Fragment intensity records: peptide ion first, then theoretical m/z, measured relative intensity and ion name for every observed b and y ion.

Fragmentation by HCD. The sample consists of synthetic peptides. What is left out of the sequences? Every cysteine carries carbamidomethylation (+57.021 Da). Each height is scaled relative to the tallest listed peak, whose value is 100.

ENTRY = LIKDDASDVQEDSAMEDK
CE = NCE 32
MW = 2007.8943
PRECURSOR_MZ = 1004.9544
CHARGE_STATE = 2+
147.113 ... 23.3 [y(1)]
227.175 ... 16.2 [b(2)]
262.140 ... 57.8 [y(2)]
355.270 ... 4.7 [b(3)]
391.182 ... 24.9 [y(3)]
470.297 ... 27.7 [b(4)]
522.223 ... 43.1 [y(4)]
543.277 ... 2.7 [b(10)++]
585.324 ... 20.2 [b(5)]
593.260 ... 22.7 [y(5)]
656.361 ... 20.5 [b(6)]
680.292 ... 54.7 [y(6)]
743.393 ... 6.4 [b(7)]
795.319 ... 34.2 [y(7)]
858.420 ... 17.8 [b(8)]
891.870 ... 100.0 [y(16)++]
924.362 ... 32.4 [y(8)]
948.412 ... 13.7 [y(17)++]
957.489 ... 13.6 [b(9)]
1052.420 ... 36.9 [y(9)]
1085.547 ... 5.3 [b(10)]
1151.489 ... 36.1 [y(10)]
1214.590 ... 5.5 [b(11)]
1266.515 ... 23.2 [y(11)]
1329.617 ... 7.1 [b(12)]
1353.547 ... 39.6 [y(12)]
1424.585 ... 25.3 [y(13)]
1539.612 ... 21.2 [y(14)]
1654.638 ... 34.2 [y(15)]
1782.733 ... 7.9 [y(16)]

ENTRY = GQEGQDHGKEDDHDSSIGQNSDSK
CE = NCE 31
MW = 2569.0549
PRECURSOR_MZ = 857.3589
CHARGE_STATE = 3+
147.113 ... 18.5 [y(1)]
186.087 ... 59.5 [b(2)]
234.145 ... 100.0 [y(2)]
637.784 ... 56.1 [y(12)++]
695.297 ... 51.3 [y(13)++]
717.287 ... 51.3 [b(13)++]
735.327 ... 60.4 [y(7)]
774.801 ... 50.0 [b(14)++]
809.317 ... 29.0 [b(8)]
848.411 ... 33.2 [y(8)]
935.443 ... 27.8 [y(9)]
978.420 ... 73.6 [y(18)++]
1022.475 ... 54.8 [y(10)]
1137.502 ... 38.5 [y(11)]
1168.966 ... 44.4 [b(22)++]
1181.482 ... 24.2 [b(11)]
1296.509 ... 30.9 [b(12)]

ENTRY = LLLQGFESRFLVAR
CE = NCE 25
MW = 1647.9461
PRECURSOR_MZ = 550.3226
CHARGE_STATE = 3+
175.119 ... 0.8 [y(1)]
227.175 ... 26.1 [b(2)]
340.259 ... 3.4 [b(3)]
345.224 ... 0.6 [y(3)]
381.243 ... 0.2 [y(6)++]
424.759 ... 3.2 [y(7)++]
458.309 ... 0.3 [y(4)]
468.318 ... 1.4 [b(4)]
489.280 ... 1.7 [y(8)++]
522.795 ... 0.2 [b(9)++]
525.340 ... 0.2 [b(5)]
562.814 ... 2.4 [y(9)++]
591.325 ... 33.3 [y(10)++]
596.330 ... 0.2 [b(10)++]
605.377 ... 0.4 [y(5)]
655.354 ... 40.2 [y(11)++]
711.896 ... 100.0 [y(12)++]
768.438 ... 13.8 [y(13)++]

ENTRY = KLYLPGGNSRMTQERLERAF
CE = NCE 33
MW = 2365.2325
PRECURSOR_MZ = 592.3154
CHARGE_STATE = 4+
166.086 ... 8.0 [y(1)]
237.123 ... 0.8 [y(2)]
242.186 ... 6.2 [b(2)]
393.224 ... 1.3 [y(3)]
396.230 ... 4.5 [y(6)++]
405.250 ... 3.1 [b(3)]
460.751 ... 0.5 [y(7)++]
508.596 ... 0.4 [y(12)+++]
518.334 ... 4.6 [b(4)]
522.267 ... 0.8 [y(4)]
524.780 ... 0.5 [y(8)++]
543.806 ... 0.4 [b(10)++]
565.618 ... 0.5 [y(14)+++]
575.304 ... 1.5 [y(9)++]
584.625 ... 2.9 [y(15)+++]
609.327 ... 0.3 [b(11)++]
616.976 ... 86.5 [y(16)+++]
635.351 ... 1.8 [y(5)]
640.824 ... 2.0 [y(10)++]
654.671 ... 26.9 [y(17)+++]
709.025 ... 100.0 [y(18)+++]
718.875 ... 0.4 [y(11)++]
723.880 ... 0.4 [b(13)++]
746.720 ... 55.7 [y(19)+++]
876.434 ... 0.6 [y(15)++]
924.960 ... 6.8 [y(16)++]
981.502 ... 0.8 [y(17)++]

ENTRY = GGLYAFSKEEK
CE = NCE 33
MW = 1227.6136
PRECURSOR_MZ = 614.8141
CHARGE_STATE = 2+
115.050 ... 0.9 [b(2)]
147.113 ... 10.1 [y(1)]
228.134 ... 44.3 [b(3)]
276.155 ... 14.3 [y(2)]
384.200 ... 5.4 [y(6)++]
391.198 ... 8.4 [b(4)]
405.198 ... 10.6 [y(3)]
419.719 ... 7.4 [y(7)++]
462.235 ... 6.4 [b(5)]
501.251 ... 30.6 [y(8)++]
533.293 ... 12.2 [y(4)]
557.793 ... 6.3 [y(9)++]
586.303 ... 4.7 [y(10)++]
609.303 ... 2.0 [b(6)]
620.325 ... 35.7 [y(5)]
767.393 ... 72.5 [y(6)]
824.430 ... 0.6 [b(8)]
838.430 ... 100.0 [y(7)]
953.473 ... 7.0 [b(9)]
1001.494 ... 48.7 [y(8)]
1082.515 ... 4.4 [b(10)]
1114.578 ... 0.7 [y(9)]

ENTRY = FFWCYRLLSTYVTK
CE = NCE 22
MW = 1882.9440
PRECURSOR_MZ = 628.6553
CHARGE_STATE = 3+
147.113 ... 0.8 [y(1)]
248.160 ... 0.8 [y(2)]
295.144 ... 17.5 [b(2)]
347.229 ... 0.3 [y(3)]
480.713 ... 1.8 [b(6)++]
481.223 ... 2.5 [b(3)]
510.292 ... 0.3 [y(4)]
537.255 ... 1.3 [b(7)++]
540.824 ... 1.5 [y(9)++]
593.797 ... 2.9 [b(8)++]
611.340 ... 1.0 [y(5)]
622.356 ... 4.5 [y(10)++]
637.313 ... 0.4 [b(9)++]
641.254 ... 0.4 [b(4)]
698.372 ... 6.0 [y(6)]
702.371 ... 14.3 [y(11)++]
795.411 ... 100.0 [y(12)++]
811.456 ... 1.2 [y(7)]
868.945 ... 12.0 [y(13)++]
924.540 ... 1.0 [y(8)]
1073.503 ... 0.6 [b(7)]

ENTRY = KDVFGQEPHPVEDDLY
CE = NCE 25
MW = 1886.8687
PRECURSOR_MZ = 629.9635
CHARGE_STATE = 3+
182.081 ... 72.3 [y(1)]
244.129 ... 1.1 [b(2)]
295.165 ... 3.3 [y(2)]
343.198 ... 1.1 [b(3)]
402.698 ... 0.5 [b(7)++]
490.266 ... 1.2 [b(4)]
519.754 ... 1.0 [b(9)++]
547.287 ... 0.4 [b(5)]
617.814 ... 3.8 [b(11)++]
675.346 ... 1.4 [b(6)]
682.336 ... 5.2 [b(12)++]
739.849 ... 5.1 [b(13)++]
797.363 ... 81.7 [b(14)++]
804.389 ... 3.4 [b(7)]
853.905 ... 100.0 [b(15)++]
1038.500 ... 2.6 [b(9)]

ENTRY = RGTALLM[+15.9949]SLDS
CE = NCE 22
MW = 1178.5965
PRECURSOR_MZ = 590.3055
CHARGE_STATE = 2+
106.050 ... 4.3 [y(1)]
214.130 ... 0.7 [b(2)]
221.077 ... 57.8 [y(2)]
306.695 ... 1.1 [b(6)++]
315.178 ... 2.2 [b(3)]
334.161 ... 6.6 [y(3)]
380.213 ... 31.5 [b(7)++]
386.215 ... 8.2 [b(4)]
421.193 ... 15.5 [y(4)]
423.729 ... 44.7 [b(8)++]
480.271 ... 20.9 [b(9)++]
499.299 ... 33.7 [b(5)]
537.784 ... 100.0 [b(10)++]
568.228 ... 15.9 [y(5)]
612.383 ... 50.7 [b(6)]
681.312 ... 9.8 [y(6)]
759.418 ... 62.6 [b(7)]
794.396 ... 1.6 [y(7)]
846.450 ... 42.3 [b(8)]
959.534 ... 59.2 [b(9)]
1074.561 ... 6.0 [b(10)]

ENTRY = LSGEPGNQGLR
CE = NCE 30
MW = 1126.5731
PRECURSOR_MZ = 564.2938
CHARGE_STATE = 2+
175.119 ... 10.4 [y(1)]
201.123 ... 20.6 [b(2)]
258.145 ... 8.2 [b(3)]
345.224 ... 6.3 [y(3)]
371.204 ... 51.3 [y(7)++]
387.187 ... 15.2 [b(4)]
473.283 ... 1.9 [y(4)]
644.347 ... 5.9 [y(6)]
741.400 ... 100.0 [y(7)]
870.443 ... 2.8 [y(8)]
927.464 ... 19.4 [y(9)]
1014.496 ... 15.0 [y(10)]

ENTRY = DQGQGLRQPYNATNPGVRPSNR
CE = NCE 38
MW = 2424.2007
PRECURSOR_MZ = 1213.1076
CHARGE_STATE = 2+
175.119 ... 43.7 [y(1)]
244.093 ... 27.3 [b(2)]
301.114 ... 21.9 [b(3)]
429.173 ... 18.0 [b(4)]
473.247 ... 94.4 [y(4)]
486.194 ... 23.3 [b(5)]
755.379 ... 61.9 [b(7)]
882.490 ... 11.4 [y(8)]
883.438 ... 25.0 [b(8)]
976.988 ... 27.4 [b(18)++]
980.491 ... 10.8 [b(9)]
1069.030 ... 70.8 [b(20)++]
1126.052 ... 100.0 [b(21)++]
1143.554 ... 9.4 [b(10)]
1155.594 ... 41.3 [y(21)++]

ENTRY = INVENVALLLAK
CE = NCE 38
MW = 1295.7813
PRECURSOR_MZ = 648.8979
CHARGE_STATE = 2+
147.113 ... 98.4 [y(1)]
218.150 ... 100.0 [y(2)]
228.134 ... 7.9 [b(2)]
327.203 ... 43.5 [b(3)]
331.234 ... 48.1 [y(3)]
444.318 ... 52.6 [y(4)]
456.245 ... 20.7 [b(4)]
853.478 ... 43.9 [b(8)]
966.562 ... 26.9 [b(9)]

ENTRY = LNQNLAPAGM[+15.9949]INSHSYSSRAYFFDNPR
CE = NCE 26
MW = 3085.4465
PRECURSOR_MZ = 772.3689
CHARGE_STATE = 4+
175.119 ... 1.1 [y(1)]
228.134 ... 12.8 [b(2)]
356.193 ... 9.0 [b(3)]
386.215 ... 6.7 [y(3)]
470.236 ... 7.8 [b(4)]
583.320 ... 7.9 [b(5)]
648.310 ... 0.5 [y(5)]
654.357 ... 5.2 [b(6)]
680.326 ... 0.9 [y(11)++]
687.657 ... 0.9 [y(17)+++]
710.345 ... 0.5 [b(20)+++]
739.364 ... 0.8 [b(14)++]
755.676 ... 5.2 [y(19)+++]
761.857 ... 1.2 [y(12)++]
779.355 ... 3.2 [y(20)+++]
795.378 ... 0.6 [y(6)]
805.373 ... 2.3 [y(13)++]
811.706 ... 100.0 [y(21)+++]
835.385 ... 49.5 [y(22)+++]
873.080 ... 5.9 [y(23)+++]
873.903 ... 0.9 [y(14)++]
911.094 ... 2.7 [y(24)+++]
917.419 ... 1.9 [y(15)++]
953.780 ... 1.8 [y(25)+++]
958.442 ... 0.9 [y(7)]
974.440 ... 3.6 [y(16)++]
1029.479 ... 0.8 [y(8)]
1029.495 ... 0.8 [b(19)++]
1030.982 ... 2.3 [y(17)++]
1133.011 ... 1.9 [y(19)++]
1168.529 ... 1.4 [y(20)++]
1185.580 ... 1.6 [y(9)]
1217.056 ... 7.7 [y(21)++]
1252.574 ... 0.9 [y(22)++]